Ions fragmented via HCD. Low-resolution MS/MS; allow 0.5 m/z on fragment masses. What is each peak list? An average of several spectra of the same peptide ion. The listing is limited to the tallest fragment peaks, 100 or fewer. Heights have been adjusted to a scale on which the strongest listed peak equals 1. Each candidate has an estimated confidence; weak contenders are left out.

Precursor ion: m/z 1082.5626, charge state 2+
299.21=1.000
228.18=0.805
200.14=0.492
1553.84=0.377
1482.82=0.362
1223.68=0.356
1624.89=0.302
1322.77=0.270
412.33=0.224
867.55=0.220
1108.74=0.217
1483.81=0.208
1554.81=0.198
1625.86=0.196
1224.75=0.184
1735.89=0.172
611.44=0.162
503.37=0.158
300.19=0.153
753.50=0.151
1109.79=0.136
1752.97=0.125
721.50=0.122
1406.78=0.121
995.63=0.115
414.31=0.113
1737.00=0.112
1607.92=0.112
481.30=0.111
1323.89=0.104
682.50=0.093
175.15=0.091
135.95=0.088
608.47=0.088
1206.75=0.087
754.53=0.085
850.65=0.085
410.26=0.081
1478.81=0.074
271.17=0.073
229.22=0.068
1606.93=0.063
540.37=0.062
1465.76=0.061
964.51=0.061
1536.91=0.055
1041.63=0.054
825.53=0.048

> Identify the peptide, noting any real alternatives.
NIAIQAAC(cam)VDLQNHIDQLK
P(correct): 0.99

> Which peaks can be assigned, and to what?
503.37 → y4
753.50 → y6
867.55 → y7
995.63 → y8
1108.74 → y9
1223.68 → y10
1322.77 → y11
1482.82 → y12
1553.84 → y13
1624.89 → y14
1752.97 → y15
228.18 → b2
299.21 → b3
412.33 → b4
540.37 → b5
611.44 → b6
682.50 → b7
1206.75 → y10-NH3
1465.76 → y12-NH3
1536.91 → y13-NH3
1606.93 → y14-H2O
1607.92 → y14-NH3
1735.89 → y15-NH3
825.53 → b8-NH3
200.14 → a2
271.17 → a3
754.53 → y6 isotope
1109.79 → y9 isotope
1224.75 → y10 isotope
1323.89 → y11 isotope
1483.81 → y12 isotope
1554.81 → y13 isotope
1625.86 → y14 isotope
1737.00 → y15-NH3 isotope

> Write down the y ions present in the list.
y4, y6, y7, y8, y9, y10, y11, y12, y13, y14 and y15.